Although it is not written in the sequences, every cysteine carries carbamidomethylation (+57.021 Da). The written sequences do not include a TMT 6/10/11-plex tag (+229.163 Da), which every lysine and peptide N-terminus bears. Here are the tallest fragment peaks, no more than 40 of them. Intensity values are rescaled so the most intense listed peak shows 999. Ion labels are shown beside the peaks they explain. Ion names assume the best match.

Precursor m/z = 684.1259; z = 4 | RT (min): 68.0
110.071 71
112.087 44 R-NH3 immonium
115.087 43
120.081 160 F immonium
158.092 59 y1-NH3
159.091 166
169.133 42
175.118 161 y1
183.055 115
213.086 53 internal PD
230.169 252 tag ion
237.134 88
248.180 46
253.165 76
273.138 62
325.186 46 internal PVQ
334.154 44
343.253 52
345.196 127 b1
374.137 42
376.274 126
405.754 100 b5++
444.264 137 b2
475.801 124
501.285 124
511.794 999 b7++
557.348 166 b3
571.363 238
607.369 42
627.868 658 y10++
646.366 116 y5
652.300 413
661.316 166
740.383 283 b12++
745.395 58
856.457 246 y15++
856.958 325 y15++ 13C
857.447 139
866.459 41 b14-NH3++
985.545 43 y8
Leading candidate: DVIPRPDPGTSDLREPLPVQFR
Confidence: good
Mods: only the fixed ones
Chemical formula: C119[13C]4H198N33[15N]O36
Error: -2.5 ppm
Backbone bonds with an ion: 9 of 21
Precursor neutral mass: 2732.474 Da
Order taken from the database: P4-R5, P6-D7, P8-D12, L13-R14, E15-L17, P18-F21

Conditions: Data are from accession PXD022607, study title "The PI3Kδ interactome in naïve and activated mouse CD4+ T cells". Taxon: Mus musculus. Affinity purification of biotin-tagged PI3K p110δ from primary mouse CD4+ T cells, compared with control purifications from BirA-only mice, identifies the p110δ interactome. Purifications from unstimulated and TCR-stimulated cells were compared, and the interactome of naïve CD4+ T cells was compared with that of IL-2-expanded T cell blasts. Three independent experiments were TMT10plex-labelled and pooled. Experimental condition: material: CD4+ T cell blasts; extract: streptavidin affinity purification; mixed: p110δ-AviTag vs control pull-down, unstimulated vs TCR-stimulated. Enzymatic digestion was performed using trypsin. The instrument in this experiment was Q Exactive Plus; ions were fragmented by HCD.